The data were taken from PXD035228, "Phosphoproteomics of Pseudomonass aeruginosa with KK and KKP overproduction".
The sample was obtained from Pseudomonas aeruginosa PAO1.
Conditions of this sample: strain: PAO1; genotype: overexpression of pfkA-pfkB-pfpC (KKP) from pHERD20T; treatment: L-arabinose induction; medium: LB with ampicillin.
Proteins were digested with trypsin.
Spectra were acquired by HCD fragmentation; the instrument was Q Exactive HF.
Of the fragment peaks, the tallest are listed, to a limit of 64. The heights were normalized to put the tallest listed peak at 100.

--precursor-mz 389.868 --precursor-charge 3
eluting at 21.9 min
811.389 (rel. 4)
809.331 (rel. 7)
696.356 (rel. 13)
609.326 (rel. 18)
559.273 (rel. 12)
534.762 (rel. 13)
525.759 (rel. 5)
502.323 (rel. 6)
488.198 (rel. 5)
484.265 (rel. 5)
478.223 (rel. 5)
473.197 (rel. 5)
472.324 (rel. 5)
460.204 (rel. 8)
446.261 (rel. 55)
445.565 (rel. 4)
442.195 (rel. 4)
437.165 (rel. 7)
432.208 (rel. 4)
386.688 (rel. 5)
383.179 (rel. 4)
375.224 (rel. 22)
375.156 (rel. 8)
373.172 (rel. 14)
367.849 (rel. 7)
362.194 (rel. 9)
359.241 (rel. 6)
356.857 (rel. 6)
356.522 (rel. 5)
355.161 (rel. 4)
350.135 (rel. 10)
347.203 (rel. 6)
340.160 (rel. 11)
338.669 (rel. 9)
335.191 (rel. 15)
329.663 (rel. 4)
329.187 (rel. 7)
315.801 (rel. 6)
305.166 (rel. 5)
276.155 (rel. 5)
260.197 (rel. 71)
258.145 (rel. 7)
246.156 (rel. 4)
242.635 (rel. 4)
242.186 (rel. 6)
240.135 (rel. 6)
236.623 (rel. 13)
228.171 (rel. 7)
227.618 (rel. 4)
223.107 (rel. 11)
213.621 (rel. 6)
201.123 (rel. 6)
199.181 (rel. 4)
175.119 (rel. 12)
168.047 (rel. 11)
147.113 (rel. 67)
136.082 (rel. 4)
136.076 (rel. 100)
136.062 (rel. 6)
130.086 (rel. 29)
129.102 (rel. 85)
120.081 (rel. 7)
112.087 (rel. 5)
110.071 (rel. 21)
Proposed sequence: VKEN(deam)SYADIK
Confidence: 98%
Modifications: deamidation on N4; Chemical formula: C51H82N12O19; Monoisotopic mass: 1166.5819 Da; Share of listed intensity explained: 69%; Cleavages seen: 9 of 9; Source protein: Outer membrane porin F (oprF, P13794); Taxon: Pseudomonas aeruginosa; Precursor neutral mass: 1166.582 Da; Residues the ladder does not order: none
Assignments:
m/z 147.113: y1
m/z 260.197: y2
m/z 375.224: y3
m/z 446.261: y4
m/z 609.326: y5
m/z 305.166: y5++
m/z 696.356: y6
m/z 811.389: y7
m/z 534.762: y9++
m/z 228.171: b2
m/z 236.623: b4++
m/z 559.273: b5
m/z 129.102: y1-H2O
m/z 130.086: y1-NH3
m/z 242.186: y2-H2O
m/z 525.759: y9-H2O++
m/z 227.618: b4-H2O++
m/z 240.135: int(KE-H2O)
m/z 258.145: int(KE)
m/z 350.135: int(YAD)
m/z 355.161: int(KEN(deam)-H2O)
m/z 373.172: int(KEN(deam))
m/z 437.165: int(N(deam)SYA)
m/z 460.204: int(KEN(deam)S)
m/z 136.076: imm. Y